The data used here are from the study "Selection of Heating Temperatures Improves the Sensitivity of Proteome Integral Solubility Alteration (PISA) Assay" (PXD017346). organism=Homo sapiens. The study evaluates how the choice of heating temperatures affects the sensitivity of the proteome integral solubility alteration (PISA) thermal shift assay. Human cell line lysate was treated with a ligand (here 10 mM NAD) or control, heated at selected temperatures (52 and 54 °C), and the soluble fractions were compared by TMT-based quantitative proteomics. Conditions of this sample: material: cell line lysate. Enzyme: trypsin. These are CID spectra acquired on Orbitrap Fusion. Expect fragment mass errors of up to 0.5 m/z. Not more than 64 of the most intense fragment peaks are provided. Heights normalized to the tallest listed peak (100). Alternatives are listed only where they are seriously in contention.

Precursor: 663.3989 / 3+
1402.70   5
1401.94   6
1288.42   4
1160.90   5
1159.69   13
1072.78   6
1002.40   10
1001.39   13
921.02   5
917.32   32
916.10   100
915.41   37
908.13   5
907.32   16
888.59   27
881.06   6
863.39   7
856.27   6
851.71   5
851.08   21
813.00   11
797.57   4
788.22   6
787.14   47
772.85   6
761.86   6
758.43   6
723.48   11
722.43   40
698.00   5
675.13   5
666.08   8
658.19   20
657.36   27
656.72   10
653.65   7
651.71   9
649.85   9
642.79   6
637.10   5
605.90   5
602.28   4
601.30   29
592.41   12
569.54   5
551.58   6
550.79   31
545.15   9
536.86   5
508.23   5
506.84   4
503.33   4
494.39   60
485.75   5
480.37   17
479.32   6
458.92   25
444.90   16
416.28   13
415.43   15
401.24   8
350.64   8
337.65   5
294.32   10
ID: [TMT6plex]-K[TMT6plex]LESALTELEQLR - 99%
Formula: C82[13C]8H156N20[15N]2O27
Share of listed intensity explained: 45%
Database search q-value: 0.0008
Species: Homo sapiens
Cleavage: one end was not made by the enzyme
Residues the ladder does not order: E10-Q11
Peak labels: b5(2+) 494.39, y6 or b10(2+) 787.14, b9(2+) 722.43, b6(2+) 550.79, b7(2+) 601.30, b4(2+) 458.92, b11(2+) 851.08, b12(2+) 907.32, y7(2+) 444.90, b3(2+) 415.43, y10 1159.69, y8 1001.39, b7-18(2+) 592.41, y8+i 1002.40, b8-18(2+) 656.72, b1(2+) 294.32, y4 545.15, b8(2+) 666.08, b2(2+) 350.64, y9(2+) 536.86, y11 1288.42